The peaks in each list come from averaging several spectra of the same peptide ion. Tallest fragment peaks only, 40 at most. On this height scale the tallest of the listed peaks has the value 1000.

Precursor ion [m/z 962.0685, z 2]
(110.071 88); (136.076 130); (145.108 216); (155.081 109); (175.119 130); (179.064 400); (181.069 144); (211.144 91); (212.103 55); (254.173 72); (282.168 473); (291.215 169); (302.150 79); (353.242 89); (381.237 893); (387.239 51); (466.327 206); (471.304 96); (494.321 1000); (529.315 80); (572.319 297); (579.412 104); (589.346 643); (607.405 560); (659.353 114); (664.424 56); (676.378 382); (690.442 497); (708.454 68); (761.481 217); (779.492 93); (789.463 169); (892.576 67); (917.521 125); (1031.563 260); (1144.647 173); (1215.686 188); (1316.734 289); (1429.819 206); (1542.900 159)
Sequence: (+144.10)-HVILTALNQLSPGFIR 99%
Share of listed intensity explained: 86%
Bond coverage: 12 of 15
Assignments: {"b(3)+": 494.321, "b(2)+": 381.237, "y(5)+": 589.346, "b(4)+": 607.405, "b(5)-H2O+": 690.442, "b(1)+": 282.168, "y(6)+": 676.378, "y(5)-NH3+": 572.319, "y(12)+": 1316.734, "y(9)+": 1031.563, "b(6)-H2O+": 761.481, "intact tag": 145.108, "y(13)+": 1429.819, "a(3)+": 466.327, "y(11)+": 1215.686, "y(10)+": 1144.647, "y(7)+": 789.463, "y(14)+": 1542.900, "y(1)+": 175.119, "y(8)+": 917.521, "y(6)-NH3+": 659.353, "internal PG": 155.081, "a(4)+": 579.412, "b(6)+": 779.492, "a(2)+": 353.242, "immonium H": 110.071, "internal PGF": 302.150, "a(1)+": 254.173, "b(5)+": 708.454, "b(7)+": 892.576}

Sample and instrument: Sample source (organism): Plasmodium falciparum. The technique used to fragment the peptides was HCD.